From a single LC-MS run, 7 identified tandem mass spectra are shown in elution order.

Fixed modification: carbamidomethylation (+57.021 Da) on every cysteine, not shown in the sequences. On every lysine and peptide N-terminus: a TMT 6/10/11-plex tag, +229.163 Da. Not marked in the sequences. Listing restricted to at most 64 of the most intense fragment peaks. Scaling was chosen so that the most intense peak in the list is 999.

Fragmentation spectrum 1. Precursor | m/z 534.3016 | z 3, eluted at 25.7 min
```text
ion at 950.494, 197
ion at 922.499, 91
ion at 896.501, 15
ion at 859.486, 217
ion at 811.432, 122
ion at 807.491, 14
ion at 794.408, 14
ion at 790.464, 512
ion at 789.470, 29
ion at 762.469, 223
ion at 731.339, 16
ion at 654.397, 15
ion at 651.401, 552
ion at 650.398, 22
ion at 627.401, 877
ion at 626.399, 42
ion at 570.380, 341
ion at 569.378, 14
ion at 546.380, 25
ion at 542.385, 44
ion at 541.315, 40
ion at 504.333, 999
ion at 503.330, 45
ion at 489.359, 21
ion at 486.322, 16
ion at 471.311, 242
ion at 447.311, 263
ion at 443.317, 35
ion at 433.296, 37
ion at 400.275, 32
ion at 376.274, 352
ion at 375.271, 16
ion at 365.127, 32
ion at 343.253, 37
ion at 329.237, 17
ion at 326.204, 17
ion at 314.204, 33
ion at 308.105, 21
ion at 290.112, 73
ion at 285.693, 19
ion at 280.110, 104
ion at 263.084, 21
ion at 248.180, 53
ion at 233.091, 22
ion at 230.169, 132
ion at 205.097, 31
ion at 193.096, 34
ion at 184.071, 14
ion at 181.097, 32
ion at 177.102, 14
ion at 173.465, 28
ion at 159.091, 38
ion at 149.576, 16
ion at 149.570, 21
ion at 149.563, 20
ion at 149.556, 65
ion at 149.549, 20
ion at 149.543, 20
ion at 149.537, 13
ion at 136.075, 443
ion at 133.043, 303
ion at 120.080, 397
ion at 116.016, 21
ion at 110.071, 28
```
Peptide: LGAVGYCFGAK [confident]
Chemical formula: C68[13C]8H119N15[15N]2O18S; Monoisotopic mass: 1599.8849 Da; From protein: Putative cytoplasm protein (CTHT_0039900, G0S8P8); Organism: Chaetomium thermophilum
Fragment assignments:
```text
ion at 950.494, 197 b7
ion at 922.499, 91 a7
ion at 896.501, 15 ?
ion at 859.486, 217 ?
ion at 811.432, 122 y5
ion at 807.491, 14 ?
ion at 794.408, 14 y5-NH3
ion at 790.464, 512 b6
ion at 789.470, 29 ?
ion at 762.469, 223 a6
ion at 731.339, 16 ?
ion at 654.397, 15 ?
ion at 651.401, 552 y4
ion at 650.398, 22 ?
ion at 627.401, 877 b5
ion at 626.399, 42 ?
ion at 570.380, 341 b4
ion at 569.378, 14 ?
ion at 546.380, 25 ?
ion at 542.385, 44 a4
ion at 541.315, 40 ?
ion at 504.333, 999 y3
ion at 503.330, 45 ?
ion at 489.359, 21 ?
ion at 486.322, 16 y3-H2O
ion at 471.311, 242 b3
ion at 447.311, 263 y2
ion at 443.317, 35 a3
ion at 433.296, 37 ?
ion at 400.275, 32 b2
ion at 376.274, 352 y1
ion at 375.271, 16 ?
ion at 365.127, 32 internal CFG
ion at 343.253, 37 b1
ion at 329.237, 17 ?
ion at 326.204, 17 y4++
ion at 314.204, 33 ?
ion at 308.105, 21 internal CF
ion at 290.112, 73 ?
ion at 285.693, 19 ?
ion at 280.110, 104 internal CF-CO
ion at 263.084, 21 ?
ion at 248.180, 53 ?
ion at 233.091, 22 ?
ion at 230.169, 132 cleaved tag
ion at 205.097, 31 internal FG
ion at 193.096, 34 ?
ion at 184.071, 14 ?
ion at 181.097, 32 ?
ion at 177.102, 14 internal FG-CO
ion at 173.465, 28 ?
ion at 159.091, 38 ?
ion at 149.576, 16 ?
ion at 149.570, 21 ?
ion at 149.563, 20 ?
ion at 149.556, 65 ?
ion at 149.549, 20 ?
ion at 149.543, 20 ?
ion at 149.537, 13 ?
ion at 136.075, 443 Y immonium
ion at 133.043, 303 C(cam) immonium
ion at 120.080, 397 F immonium
ion at 116.016, 21 ?
ion at 110.071, 28 ?
```

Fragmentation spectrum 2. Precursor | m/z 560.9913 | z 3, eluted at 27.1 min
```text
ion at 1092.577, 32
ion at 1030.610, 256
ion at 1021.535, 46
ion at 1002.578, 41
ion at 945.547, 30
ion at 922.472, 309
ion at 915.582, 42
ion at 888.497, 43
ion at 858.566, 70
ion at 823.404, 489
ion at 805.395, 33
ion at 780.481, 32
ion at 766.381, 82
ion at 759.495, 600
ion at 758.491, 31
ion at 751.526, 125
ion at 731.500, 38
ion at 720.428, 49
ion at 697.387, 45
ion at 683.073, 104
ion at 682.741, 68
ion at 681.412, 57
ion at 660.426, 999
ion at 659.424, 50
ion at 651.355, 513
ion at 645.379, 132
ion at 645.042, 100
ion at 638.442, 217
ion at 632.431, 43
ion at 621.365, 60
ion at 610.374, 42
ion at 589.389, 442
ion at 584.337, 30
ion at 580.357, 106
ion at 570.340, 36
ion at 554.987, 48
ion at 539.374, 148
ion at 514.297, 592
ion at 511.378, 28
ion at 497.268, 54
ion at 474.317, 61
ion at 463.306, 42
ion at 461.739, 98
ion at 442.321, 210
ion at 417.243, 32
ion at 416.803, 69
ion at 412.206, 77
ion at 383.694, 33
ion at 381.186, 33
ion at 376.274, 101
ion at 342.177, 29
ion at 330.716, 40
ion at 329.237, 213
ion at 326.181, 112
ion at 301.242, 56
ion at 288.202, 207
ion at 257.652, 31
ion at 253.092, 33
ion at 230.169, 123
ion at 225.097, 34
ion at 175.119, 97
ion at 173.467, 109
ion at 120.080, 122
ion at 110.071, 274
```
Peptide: VIFAVVGDHPELR [confident]
Chemical formula: C75[13C]4H126N19[15N]O20; Monoisotopic mass: 1679.9562 Da; From protein: FAD-binding domain-containing protein (CTHT_0020470, G0S3C0); Organism: Chaetomium thermophilum
Fragment assignments:
```text
ion at 1092.577, 32 y10
ion at 1030.610, 256 b8
ion at 1021.535, 46 y9
ion at 1002.578, 41 ?
ion at 945.547, 30 ?
ion at 922.472, 309 y8
ion at 915.582, 42 b7
ion at 888.497, 43 ?
ion at 858.566, 70 b6
ion at 823.404, 489 y7
ion at 805.395, 33 y7-H2O
ion at 780.481, 32 ?
ion at 766.381, 82 y6
ion at 759.495, 600 b5
ion at 758.491, 31 ?
ion at 751.526, 125 ?
ion at 731.500, 38 a5
ion at 720.428, 49 ?
ion at 697.387, 45 b11++
ion at 683.073, 104 ?
ion at 682.741, 68 ?
ion at 681.412, 57 ?
ion at 660.426, 999 b4
ion at 659.424, 50 ?
ion at 651.355, 513 y5
ion at 645.379, 132 ?
ion at 645.042, 100 ?
ion at 638.442, 217 ?
ion at 632.431, 43 a4
ion at 621.365, 60 ?
ion at 610.374, 42 ?
ion at 589.389, 442 b3
ion at 584.337, 30 b9++
ion at 580.357, 106 ?
ion at 570.340, 36 ?
ion at 554.987, 48 prec-H2O+++
ion at 539.374, 148 ?
ion at 514.297, 592 y4
ion at 511.378, 28 ?
ion at 497.268, 54 y4-NH3
ion at 474.317, 61 ?
ion at 463.306, 42 ?
ion at 461.739, 98 y8++
ion at 442.321, 210 b2
ion at 417.243, 32 y3
ion at 416.803, 69 ?
ion at 412.206, 77 y7++
ion at 383.694, 33 y6++
ion at 381.186, 33 ?
ion at 376.274, 101 ?
ion at 342.177, 29 ?
ion at 330.716, 40 ?
ion at 329.237, 213 b1
ion at 326.181, 112 y5++
ion at 301.242, 56 a1
ion at 288.202, 207 y2
ion at 257.652, 31 y4++
ion at 253.092, 33 internal DH
ion at 230.169, 123 cleaved tag
ion at 225.097, 34 internal DH-CO
ion at 175.119, 97 y1
ion at 173.467, 109 ?
ion at 120.080, 122 F immonium
ion at 110.071, 274 H immonium
```

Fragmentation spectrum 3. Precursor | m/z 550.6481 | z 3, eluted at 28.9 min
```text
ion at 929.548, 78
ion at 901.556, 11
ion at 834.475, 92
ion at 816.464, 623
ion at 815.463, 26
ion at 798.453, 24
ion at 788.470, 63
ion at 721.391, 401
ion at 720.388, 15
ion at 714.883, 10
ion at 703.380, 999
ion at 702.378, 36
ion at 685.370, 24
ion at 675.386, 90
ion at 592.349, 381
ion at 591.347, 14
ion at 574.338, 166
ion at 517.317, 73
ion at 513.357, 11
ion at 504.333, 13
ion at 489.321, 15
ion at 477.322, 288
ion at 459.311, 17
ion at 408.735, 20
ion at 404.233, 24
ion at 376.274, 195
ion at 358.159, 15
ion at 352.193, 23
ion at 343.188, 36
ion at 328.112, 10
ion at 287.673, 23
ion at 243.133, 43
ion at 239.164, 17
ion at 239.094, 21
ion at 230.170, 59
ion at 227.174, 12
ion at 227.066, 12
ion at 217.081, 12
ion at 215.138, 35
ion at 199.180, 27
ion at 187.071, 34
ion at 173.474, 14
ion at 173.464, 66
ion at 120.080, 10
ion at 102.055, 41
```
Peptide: SSLGELLEDTK [confident]
Chemical formula: C66[13C]8H126N14[15N]2O25; Monoisotopic mass: 1648.9289 Da; From protein: Exocyst complex protein EXO70 (CTHT_0034090, G0S641); Organism: Chaetomium thermophilum
Fragment assignments:
```text
ion at 929.548, 78 b7
ion at 901.556, 11 a7
ion at 834.475, 92 y5
ion at 816.464, 623 b6
ion at 815.463, 26 ?
ion at 798.453, 24 b6-H2O
ion at 788.470, 63 a6
ion at 721.391, 401 y4
ion at 720.388, 15 ?
ion at 714.883, 10 ?
ion at 703.380, 999 b5
ion at 702.378, 36 ?
ion at 685.370, 24 b5-H2O
ion at 675.386, 90 a5
ion at 592.349, 381 y3
ion at 591.347, 14 ?
ion at 574.338, 166 b4
ion at 517.317, 73 b3
ion at 513.357, 11 ?
ion at 504.333, 13 ?
ion at 489.321, 15 a3
ion at 477.322, 288 y2
ion at 459.311, 17 y2-H2O
ion at 408.735, 20 y5-H2O++
ion at 404.233, 24 b2
ion at 376.274, 195 y1
ion at 358.159, 15 internal LED
ion at 352.193, 23 y4-H2O++
ion at 343.188, 36 ?
ion at 328.112, 10 ?
ion at 287.673, 23 y3-H2O++
ion at 243.133, 43 internal EL
ion at 239.164, 17 y2++
ion at 239.094, 21 ?
ion at 230.170, 59 cleaved tag
ion at 227.174, 12 internal LL
ion at 227.066, 12 ?
ion at 217.081, 12 internal DT
ion at 215.138, 35 internal EL-CO
ion at 199.180, 27 internal LL-CO
ion at 187.071, 34 internal GE
ion at 173.474, 14 ?
ion at 173.464, 66 ?
ion at 120.080, 10 ?
ion at 102.055, 41 E immonium
```

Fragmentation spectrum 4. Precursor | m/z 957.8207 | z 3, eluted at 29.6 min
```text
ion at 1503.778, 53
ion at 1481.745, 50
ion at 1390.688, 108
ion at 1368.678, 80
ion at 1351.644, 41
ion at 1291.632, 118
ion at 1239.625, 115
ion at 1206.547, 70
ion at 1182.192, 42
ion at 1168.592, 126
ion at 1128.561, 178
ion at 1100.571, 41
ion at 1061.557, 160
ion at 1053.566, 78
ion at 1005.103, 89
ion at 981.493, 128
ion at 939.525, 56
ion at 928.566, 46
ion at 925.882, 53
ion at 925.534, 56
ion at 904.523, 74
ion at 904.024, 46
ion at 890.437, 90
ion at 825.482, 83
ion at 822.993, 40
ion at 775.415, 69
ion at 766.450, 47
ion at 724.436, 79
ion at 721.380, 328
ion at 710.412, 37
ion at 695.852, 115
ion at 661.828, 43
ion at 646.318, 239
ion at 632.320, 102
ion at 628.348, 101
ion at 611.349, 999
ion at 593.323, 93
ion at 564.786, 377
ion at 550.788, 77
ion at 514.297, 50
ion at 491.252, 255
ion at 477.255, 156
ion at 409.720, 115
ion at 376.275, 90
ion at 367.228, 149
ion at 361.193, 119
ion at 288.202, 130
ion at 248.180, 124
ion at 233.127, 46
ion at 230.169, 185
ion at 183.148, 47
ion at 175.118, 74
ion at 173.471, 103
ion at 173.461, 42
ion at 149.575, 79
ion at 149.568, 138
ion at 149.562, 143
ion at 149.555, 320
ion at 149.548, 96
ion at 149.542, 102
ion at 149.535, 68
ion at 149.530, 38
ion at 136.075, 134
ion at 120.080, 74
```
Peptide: HPEQPYFYVIEADNNTLPPELR [confident]
Chemical formula: C129[13C]4H196N31[15N]O39; Monoisotopic mass: 2870.4442 Da; From protein: Pre-mRNA-splicing factor RSE1 (CTHT_0024090, G0S5A2); Organism: Chaetomium thermophilum
Fragment assignments:
```text
ion at 1503.778, 53 b10
ion at 1481.745, 50 y13
ion at 1390.688, 108 b9
ion at 1368.678, 80 y12
ion at 1351.644, 41 y12-NH3
ion at 1291.632, 118 b8
ion at 1239.625, 115 y11
ion at 1206.547, 70 ?
ion at 1182.192, 42 ?
ion at 1168.592, 126 y10
ion at 1128.561, 178 b7
ion at 1100.571, 41 a7
ion at 1061.557, 160 ?
ion at 1053.566, 78 y9
ion at 1005.103, 89 ?
ion at 981.493, 128 b6
ion at 939.525, 56 y8
ion at 928.566, 46 ?
ion at 925.882, 53 ?
ion at 925.534, 56 ?
ion at 904.523, 74 ?
ion at 904.024, 46 ?
ion at 890.437, 90 ?
ion at 825.482, 83 y7
ion at 822.993, 40 ?
ion at 775.415, 69 ?
ion at 766.450, 47 ?
ion at 724.436, 79 y6
ion at 721.380, 328 b4
ion at 710.412, 37 ?
ion at 695.852, 115 b9++
ion at 661.828, 43 ?
ion at 646.318, 239 b8++
ion at 632.320, 102 ?
ion at 628.348, 101 ?
ion at 611.349, 999 y5
ion at 593.323, 93 b3
ion at 564.786, 377 b7++
ion at 550.788, 77 ?
ion at 514.297, 50 y4
ion at 491.252, 255 b6++
ion at 477.255, 156 ?
ion at 409.720, 115 b5++
ion at 376.275, 90 ?
ion at 367.228, 149 b1
ion at 361.193, 119 b4++
ion at 288.202, 130 y2
ion at 248.180, 124 ?
ion at 233.127, 46 ?
ion at 230.169, 185 cleaved tag
ion at 183.148, 47 ?
ion at 175.118, 74 y1
ion at 173.471, 103 ?
ion at 173.461, 42 ?
ion at 149.575, 79 ?
ion at 149.568, 138 ?
ion at 149.562, 143 ?
ion at 149.555, 320 ?
ion at 149.548, 96 ?
ion at 149.542, 102 ?
ion at 149.535, 68 ?
ion at 149.530, 38 ?
ion at 136.075, 134 Y immonium
ion at 120.080, 74 F immonium
```

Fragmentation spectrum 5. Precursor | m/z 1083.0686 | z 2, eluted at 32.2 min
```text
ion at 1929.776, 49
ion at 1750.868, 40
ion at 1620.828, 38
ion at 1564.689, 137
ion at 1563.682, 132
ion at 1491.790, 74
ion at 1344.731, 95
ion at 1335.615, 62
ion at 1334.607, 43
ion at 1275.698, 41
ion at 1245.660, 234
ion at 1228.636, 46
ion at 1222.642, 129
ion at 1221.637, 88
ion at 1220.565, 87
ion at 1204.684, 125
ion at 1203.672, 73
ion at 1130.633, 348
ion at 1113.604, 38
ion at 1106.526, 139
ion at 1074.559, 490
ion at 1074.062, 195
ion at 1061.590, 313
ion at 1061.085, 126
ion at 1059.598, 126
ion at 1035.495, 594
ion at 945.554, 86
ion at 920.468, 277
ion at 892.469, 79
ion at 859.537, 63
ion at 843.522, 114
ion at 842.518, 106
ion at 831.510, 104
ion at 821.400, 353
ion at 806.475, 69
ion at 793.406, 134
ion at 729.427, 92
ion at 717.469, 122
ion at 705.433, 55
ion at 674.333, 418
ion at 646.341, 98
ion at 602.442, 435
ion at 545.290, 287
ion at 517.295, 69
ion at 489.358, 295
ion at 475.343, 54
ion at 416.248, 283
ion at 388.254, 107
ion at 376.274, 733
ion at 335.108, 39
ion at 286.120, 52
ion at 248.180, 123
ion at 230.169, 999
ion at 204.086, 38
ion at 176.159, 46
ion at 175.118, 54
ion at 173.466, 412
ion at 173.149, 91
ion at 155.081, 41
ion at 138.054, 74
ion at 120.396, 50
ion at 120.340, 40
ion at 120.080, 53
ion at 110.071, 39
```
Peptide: WEEFVDANNNDLLK [confident]
Chemical formula: C92[13C]8H151N21[15N]2O30; Monoisotopic mass: 2164.1206 Da; From protein: methionine--tRNA ligase (CTHT_0026690, G0S6M0); Organism: Chaetomium thermophilum
Fragment assignments:
```text
ion at 1929.776, 49 ?
ion at 1750.868, 40 ?
ion at 1620.828, 38 y12
ion at 1564.689, 137 b11 M+1
ion at 1563.682, 132 b11
ion at 1491.790, 74 y11
ion at 1344.731, 95 y10
ion at 1335.615, 62 b9 M+1
ion at 1334.607, 43 b9
ion at 1275.698, 41 ?
ion at 1245.660, 234 y9
ion at 1228.636, 46 y9-NH3
ion at 1222.642, 129 ?
ion at 1221.637, 88 ?
ion at 1220.565, 87 b8
ion at 1204.684, 125 ?
ion at 1203.672, 73 ?
ion at 1130.633, 348 y8
ion at 1113.604, 38 y8-NH3
ion at 1106.526, 139 b7
ion at 1074.559, 490 prec-NH3++
ion at 1074.062, 195 prec-H2O++
ion at 1061.590, 313 ?
ion at 1061.085, 126 ?
ion at 1059.598, 126 y7
ion at 1035.495, 594 b6
ion at 945.554, 86 y6
ion at 920.468, 277 b5
ion at 892.469, 79 a5
ion at 859.537, 63 ?
ion at 843.522, 114 ?
ion at 842.518, 106 ?
ion at 831.510, 104 y5
ion at 821.400, 353 b4
ion at 806.475, 69 ?
ion at 793.406, 134 a4
ion at 729.427, 92 ?
ion at 717.469, 122 y4
ion at 705.433, 55 ?
ion at 674.333, 418 b3
ion at 646.341, 98 a3
ion at 602.442, 435 y3
ion at 545.290, 287 b2
ion at 517.295, 69 a2
ion at 489.358, 295 y2
ion at 475.343, 54 ?
ion at 416.248, 283 b1
ion at 388.254, 107 a1
ion at 376.274, 733 y1
ion at 335.108, 39 ?
ion at 286.120, 52 ?
ion at 248.180, 123 ?
ion at 230.169, 999 cleaved tag
ion at 204.086, 38 ?
ion at 176.159, 46 ?
ion at 175.118, 54 ?
ion at 173.466, 412 ?
ion at 173.149, 91 ?
ion at 155.081, 41 ?
ion at 138.054, 74 ?
ion at 120.396, 50 ?
ion at 120.340, 40 ?
ion at 120.080, 53 F immonium
ion at 110.071, 39 ?
```

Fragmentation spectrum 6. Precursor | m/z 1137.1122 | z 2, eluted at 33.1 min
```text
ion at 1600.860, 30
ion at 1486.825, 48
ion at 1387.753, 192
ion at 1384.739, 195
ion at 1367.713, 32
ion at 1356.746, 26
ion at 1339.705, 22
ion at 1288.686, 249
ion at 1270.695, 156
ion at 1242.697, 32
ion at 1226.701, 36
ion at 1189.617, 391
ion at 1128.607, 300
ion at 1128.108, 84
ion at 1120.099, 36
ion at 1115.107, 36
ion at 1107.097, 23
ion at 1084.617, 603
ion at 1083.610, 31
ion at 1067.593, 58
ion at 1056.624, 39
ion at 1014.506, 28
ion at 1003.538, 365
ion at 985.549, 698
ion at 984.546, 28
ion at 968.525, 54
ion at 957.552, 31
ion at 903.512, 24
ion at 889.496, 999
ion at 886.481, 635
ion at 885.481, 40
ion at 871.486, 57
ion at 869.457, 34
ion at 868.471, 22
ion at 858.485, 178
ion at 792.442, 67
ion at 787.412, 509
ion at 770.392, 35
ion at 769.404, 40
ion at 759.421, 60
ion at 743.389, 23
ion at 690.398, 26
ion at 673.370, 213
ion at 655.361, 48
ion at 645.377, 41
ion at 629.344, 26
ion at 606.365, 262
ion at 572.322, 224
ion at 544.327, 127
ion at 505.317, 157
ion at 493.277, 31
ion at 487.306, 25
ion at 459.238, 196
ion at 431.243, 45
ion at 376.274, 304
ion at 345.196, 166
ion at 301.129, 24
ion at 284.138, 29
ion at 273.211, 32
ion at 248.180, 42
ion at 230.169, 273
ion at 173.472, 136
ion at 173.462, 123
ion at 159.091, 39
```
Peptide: DNLTNVVVWNPWTEK [confident]
Chemical formula: C99[13C]8H163N23[15N]2O29; Monoisotopic mass: 2272.2258 Da; From protein: Glucose-6-phosphate 1-epimerase (CTHT_0058850, G0SCY8); Organism: Chaetomium thermophilum
Fragment assignments:
```text
ion at 1600.860, 30 y11
ion at 1486.825, 48 y10
ion at 1387.753, 192 y9
ion at 1384.739, 195 b10
ion at 1367.713, 32 b10-NH3
ion at 1356.746, 26 a10
ion at 1339.705, 22 ?
ion at 1288.686, 249 y8
ion at 1270.695, 156 b9
ion at 1242.697, 32 a9
ion at 1226.701, 36 ?
ion at 1189.617, 391 y7
ion at 1128.607, 300 prec-NH3++
ion at 1128.108, 84 prec-H2O++
ion at 1120.099, 36 ?
ion at 1115.107, 36 ?
ion at 1107.097, 23 ?
ion at 1084.617, 603 b8
ion at 1083.610, 31 ?
ion at 1067.593, 58 b8-NH3
ion at 1056.624, 39 a8
ion at 1014.506, 28 ?
ion at 1003.538, 365 y6
ion at 985.549, 698 b7
ion at 984.546, 28 ?
ion at 968.525, 54 b7-NH3
ion at 957.552, 31 a7
ion at 903.512, 24 ?
ion at 889.496, 999 y5
ion at 886.481, 635 b6
ion at 885.481, 40 ?
ion at 871.486, 57 y5-H2O
ion at 869.457, 34 b6-NH3
ion at 868.471, 22 b6-H2O
ion at 858.485, 178 a6
ion at 792.442, 67 y4
ion at 787.412, 509 b5
ion at 770.392, 35 b5-NH3
ion at 769.404, 40 b5-H2O
ion at 759.421, 60 a5
ion at 743.389, 23 ?
ion at 690.398, 26 ?
ion at 673.370, 213 b4
ion at 655.361, 48 b4-H2O
ion at 645.377, 41 a4
ion at 629.344, 26 ?
ion at 606.365, 262 y3
ion at 572.322, 224 b3
ion at 544.327, 127 a3
ion at 505.317, 157 y2
ion at 493.277, 31 ?
ion at 487.306, 25 y2-H2O
ion at 459.238, 196 b2
ion at 431.243, 45 a2
ion at 376.274, 304 y1
ion at 345.196, 166 b1
ion at 301.129, 24 internal WN
ion at 284.138, 29 internal PW
ion at 273.211, 32 ?
ion at 248.180, 42 ?
ion at 230.169, 273 cleaved tag
ion at 173.472, 136 ?
ion at 173.462, 123 ?
ion at 159.091, 39 W immonium
```

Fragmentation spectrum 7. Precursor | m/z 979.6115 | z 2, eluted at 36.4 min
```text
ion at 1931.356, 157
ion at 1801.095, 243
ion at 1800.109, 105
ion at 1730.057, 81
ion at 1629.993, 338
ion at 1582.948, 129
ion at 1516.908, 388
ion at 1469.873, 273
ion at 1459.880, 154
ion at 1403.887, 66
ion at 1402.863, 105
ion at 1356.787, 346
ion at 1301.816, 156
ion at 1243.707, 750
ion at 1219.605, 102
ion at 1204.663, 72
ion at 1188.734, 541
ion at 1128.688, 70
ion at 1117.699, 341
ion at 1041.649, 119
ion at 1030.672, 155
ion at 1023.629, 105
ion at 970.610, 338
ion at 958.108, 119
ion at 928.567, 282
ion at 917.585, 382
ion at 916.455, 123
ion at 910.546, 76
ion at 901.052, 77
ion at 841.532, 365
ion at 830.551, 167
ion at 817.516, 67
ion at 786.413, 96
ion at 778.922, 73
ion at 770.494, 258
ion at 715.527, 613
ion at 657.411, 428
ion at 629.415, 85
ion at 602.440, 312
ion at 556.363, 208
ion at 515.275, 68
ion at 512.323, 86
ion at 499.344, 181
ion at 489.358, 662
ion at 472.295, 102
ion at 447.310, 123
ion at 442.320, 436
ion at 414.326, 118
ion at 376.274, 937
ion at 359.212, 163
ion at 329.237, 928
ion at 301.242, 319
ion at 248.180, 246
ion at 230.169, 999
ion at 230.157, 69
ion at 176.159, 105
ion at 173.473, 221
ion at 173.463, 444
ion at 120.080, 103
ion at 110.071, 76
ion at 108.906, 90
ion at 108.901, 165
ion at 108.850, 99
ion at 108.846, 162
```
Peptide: VIGGTIASLSDLILK [fairly confident]
Chemical formula: C84[13C]8H162N18[15N]2O25; Monoisotopic mass: 1957.2229 Da; From protein: Glutathione S-transferase-like protein (CTHT_0066360, G0SGH6); Organism: Chaetomium thermophilum
Fragment assignments:
```text
ion at 1931.356, 157 ?
ion at 1801.095, 243 ?
ion at 1800.109, 105 ?
ion at 1730.057, 81 ?
ion at 1629.993, 338 y14
ion at 1582.948, 129 b14
ion at 1516.908, 388 y13
ion at 1469.873, 273 b13
ion at 1459.880, 154 y12
ion at 1403.887, 66 ?
ion at 1402.863, 105 y11
ion at 1356.787, 346 b12
ion at 1301.816, 156 y10
ion at 1243.707, 750 b11
ion at 1219.605, 102 ?
ion at 1204.663, 72 ?
ion at 1188.734, 541 y9
ion at 1128.688, 70 b10
ion at 1117.699, 341 y8
ion at 1041.649, 119 b9
ion at 1030.672, 155 y7
ion at 1023.629, 105 b9-H2O
ion at 970.610, 338 prec-H2O++
ion at 958.108, 119 ?
ion at 928.567, 282 b8
ion at 917.585, 382 y6
ion at 916.455, 123 ?
ion at 910.546, 76 b8-H2O
ion at 901.052, 77 ?
ion at 841.532, 365 b7
ion at 830.551, 167 y5
ion at 817.516, 67 ?
ion at 786.413, 96 ?
ion at 778.922, 73 ?
ion at 770.494, 258 b6
ion at 715.527, 613 y4
ion at 657.411, 428 b5
ion at 629.415, 85 a5
ion at 602.440, 312 y3
ion at 556.363, 208 b4
ion at 515.275, 68 ?
ion at 512.323, 86 ?
ion at 499.344, 181 b3
ion at 489.358, 662 y2
ion at 472.295, 102 ?
ion at 447.310, 123 ?
ion at 442.320, 436 b2
ion at 414.326, 118 a2
ion at 376.274, 937 y1
ion at 359.212, 163 ?
ion at 329.237, 928 b1
ion at 301.242, 319 a1
ion at 248.180, 246 ?
ion at 230.169, 999 cleaved tag
ion at 230.157, 69 ?
ion at 176.159, 105 ?
ion at 173.473, 221 ?
ion at 173.463, 444 ?
ion at 120.080, 103 ?
ion at 110.071, 76 ?
ion at 108.906, 90 ?
ion at 108.901, 165 ?
ion at 108.850, 99 ?
ion at 108.846, 162 ?
```

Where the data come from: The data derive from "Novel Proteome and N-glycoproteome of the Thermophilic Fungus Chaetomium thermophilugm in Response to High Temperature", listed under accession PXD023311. Source organism: Thermochaetoides thermophila. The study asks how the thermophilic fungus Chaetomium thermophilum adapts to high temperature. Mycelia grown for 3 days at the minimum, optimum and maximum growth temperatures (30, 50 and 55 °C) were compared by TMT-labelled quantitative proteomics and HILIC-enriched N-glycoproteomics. Recorded for this sample: strain: CGMCC 3.17990; material: mycelium; medium: CCM medium; time: 3 days growth; temperature: 30, 50 and 55 °C mixed in one TMT set; fraction: 12. Cleaved with trypsin. The spectra come from Q Exactive Plus, and fragmentation was by HCD.